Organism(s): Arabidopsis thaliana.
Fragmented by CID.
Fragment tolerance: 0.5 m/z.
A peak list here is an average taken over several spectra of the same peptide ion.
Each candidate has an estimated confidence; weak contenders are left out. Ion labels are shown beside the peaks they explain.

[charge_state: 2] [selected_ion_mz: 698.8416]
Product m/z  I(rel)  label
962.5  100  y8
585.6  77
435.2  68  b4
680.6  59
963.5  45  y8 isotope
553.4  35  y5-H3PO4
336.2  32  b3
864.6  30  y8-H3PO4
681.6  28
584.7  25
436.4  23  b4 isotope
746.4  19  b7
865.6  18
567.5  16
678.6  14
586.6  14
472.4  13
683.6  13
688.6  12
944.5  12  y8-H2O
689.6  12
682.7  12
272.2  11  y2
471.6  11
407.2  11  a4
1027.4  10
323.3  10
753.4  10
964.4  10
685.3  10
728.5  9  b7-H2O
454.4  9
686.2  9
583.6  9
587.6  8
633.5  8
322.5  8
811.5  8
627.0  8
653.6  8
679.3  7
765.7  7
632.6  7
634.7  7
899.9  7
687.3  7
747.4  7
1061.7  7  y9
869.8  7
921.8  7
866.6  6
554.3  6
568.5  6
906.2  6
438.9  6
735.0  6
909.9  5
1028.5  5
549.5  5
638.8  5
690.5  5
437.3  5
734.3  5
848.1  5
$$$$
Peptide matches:
1. [Dimethyl]-SGYVPTLPDS[Phospho]PK[Dimethyl] (0.99)
Modifications: dimethylation on the N-terminus, phosphorylation on S10 and dimethylation on K12
Formula: C61H98N13O22P
Calculated monoisotopic mass: 1395.6687 Da
Share of listed intensity explained: 41%
Cleavages seen: 4 of 11
Protein's organism: Arabidopsis thaliana
Residues the ladder does not order: S1-Y3, P5-L7, P8-S10, P11-K12